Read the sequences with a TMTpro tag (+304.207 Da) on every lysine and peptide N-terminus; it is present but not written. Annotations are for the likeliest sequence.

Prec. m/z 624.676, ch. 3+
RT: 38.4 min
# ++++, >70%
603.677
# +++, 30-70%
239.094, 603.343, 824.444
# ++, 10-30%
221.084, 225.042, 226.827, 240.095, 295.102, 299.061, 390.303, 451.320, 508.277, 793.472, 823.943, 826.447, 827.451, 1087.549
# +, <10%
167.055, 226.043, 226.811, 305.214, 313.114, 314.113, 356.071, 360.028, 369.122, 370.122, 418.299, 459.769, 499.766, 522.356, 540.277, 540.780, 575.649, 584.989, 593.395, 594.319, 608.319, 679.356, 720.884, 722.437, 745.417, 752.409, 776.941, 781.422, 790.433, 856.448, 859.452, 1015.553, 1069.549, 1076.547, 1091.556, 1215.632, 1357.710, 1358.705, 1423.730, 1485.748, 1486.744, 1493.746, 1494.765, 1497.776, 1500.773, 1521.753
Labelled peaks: 451.320 is y1 +K | 522.356 is y2 +A | 593.395 is y3 +A | 722.437 is y4 +E | 793.472 is y5 +A | 418.299 is b1 +I | 540.277 is b7 2+ | 1076.547 is y8-H2O | 1015.553 is b7-CH4SO | 1215.632 is b9-CH4SO | 1357.710 is b11-CH4SO | 390.303 is a1 | 603.343 is p-CH4SO 3+ | 305.214 is intact tag | 603.677 is p-CH4SO 3+ isotope | 1358.705 is b11-CH4SO isotope
Assignment: IM[Oxidation]RGEGDAEAAK (fairly high)
Mods: oxidation on M2
Elemental formula: C66[13C]14H136N18[15N]4O26S
Monoisotopic mass: 1871.0068 Da
Residues the ladder does not order: M2-D7

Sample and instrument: Protease used: trypsin. Instrument for these spectra: Orbitrap Fusion Lumos.